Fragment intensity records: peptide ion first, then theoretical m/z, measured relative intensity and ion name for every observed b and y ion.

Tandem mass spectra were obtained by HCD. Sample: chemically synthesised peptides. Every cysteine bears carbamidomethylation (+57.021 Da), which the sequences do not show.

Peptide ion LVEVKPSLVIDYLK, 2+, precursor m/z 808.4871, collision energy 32
147.113 18 y1
213.160 72 b2
260.197 12 y2
342.202 94 b3
423.260 17 y3
441.271 16 b4
483.305 1 b9^2
524.308 6 y9^2
538.287 12 y4
569.366 2 b5
588.355 14 y10^2
597.361 3 b11^2
637.890 3 y11^2
651.371 11 y5
666.419 2 b6
702.411 8 y12^2
735.434 2 b13^2
750.440 5 y6
751.945 6 y13^2
753.451 9 b7
863.524 3 y7
866.535 4 b8
950.556 6 y8
965.603 6 b9
1047.609 100 y9
1078.687 1 b10
1175.703 20 y10
1193.714 10 b11
1274.772 8 y11
1356.777 3 b12
1403.814 9 y12
1469.861 1 b13

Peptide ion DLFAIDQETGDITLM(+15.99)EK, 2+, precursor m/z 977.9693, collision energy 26
147.113 20 y1
229.118 21 b2
376.187 73 b3
423.191 27 y3
447.224 100 b4
536.275 26 y4
560.308 18 b5
637.323 40 y5
922.455 26 y8
1023.503 41 y9
1280.604 25 y11
1395.631 86 y12
1508.715 28 y13

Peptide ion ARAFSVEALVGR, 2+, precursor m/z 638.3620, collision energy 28
175.119 55 y1
228.146 58 b2
232.140 22 y2
299.183 14 b3
331.209 20 y3
381.201 5 b7^2
416.719 26 b8^2
444.293 9 y4
446.251 6 b4
473.261 15 b9^2
515.330 99 y5
522.795 6 b10^2
533.283 6 b5
602.844 12 y11^2
632.352 8 b6
644.373 39 y6
743.441 26 y7
761.394 73 b7
830.473 44 y8
832.431 37 b8
945.515 53 b9
977.541 40 y9
1044.584 32 b10
1048.579 100 y10
1101.605 27 b11

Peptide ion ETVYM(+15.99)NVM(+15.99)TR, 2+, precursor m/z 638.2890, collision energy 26
175.119 7 y1
231.098 19 b2
276.167 16 y2
330.166 18 b3
392.178 10 y6^2
423.202 38 y3
473.710 96 y7^2
493.229 5 b4
522.270 20 y4
523.244 41 y8^2
573.768 8 y9^2
636.313 79 y5
640.265 3 b5
754.308 1 b6
783.349 79 y6
853.376 2 b7
946.412 100 y7
1000.411 1 b8
1045.480 20 y8

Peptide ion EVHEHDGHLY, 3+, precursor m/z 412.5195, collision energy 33
182.081 100 y1
229.118 3 b2
295.165 25 y2
302.640 3 y5^2
366.177 16 b3
371.169 3 y6^2
402.667 4 b7^2
432.224 5 y3
435.691 2 y7^2
471.197 11 b8^2
489.246 9 y4
495.220 9 b4
504.220 18 y8^2
527.739 11 b9^2
632.279 5 b5
741.331 13 y6
747.306 7 b6
804.327 9 b7
870.374 8 y7

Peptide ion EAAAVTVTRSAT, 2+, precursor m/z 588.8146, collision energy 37
120.066 3 y1
191.103 1 y2
201.087 26 b2
272.124 31 b3
278.135 1 y3
343.161 14 b4
417.738 1 y8^2
434.236 6 y4
442.230 2 b5
535.283 22 y5
543.277 1 b6
634.352 30 y6
735.400 100 y7
834.468 42 y8
899.495 1 b9
905.505 22 y9
976.542 14 y10
986.527 1 b10
1047.579 1 y11
1057.564 1 b11

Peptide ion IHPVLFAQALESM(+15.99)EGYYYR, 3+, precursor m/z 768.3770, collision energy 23
175.119 27 y1
251.150 61 b2
338.182 41 y2
389.734 13 b7^2
447.271 4 b4
453.763 54 b8^2
489.282 100 b9^2
499.208 10 y7^2
501.246 48 y3
542.724 32 y8^2
545.824 35 b10^2
560.355 9 b5
607.245 14 y9^2
610.345 36 b11^2
653.861 19 b12^2
663.787 23 y10^2
664.309 34 y4
699.306 9 y11^2
707.424 24 b6
721.330 74 y5
727.379 15 b13^2
763.335 13 y12^2
778.461 20 b7
791.900 31 b14^2
798.854 4 y13^2
820.411 14 b15^2
850.373 58 y6
901.943 22 b16^2
906.520 34 b8
977.557 75 b9
983.474 12 b17^2
997.408 35 y7
1026.990 37 y17^2
1065.006 4 b18^2
1084.440 75 y8
1090.641 22 b10
1213.483 71 y9
1219.683 20 b11
1326.567 15 y10
1397.604 9 y11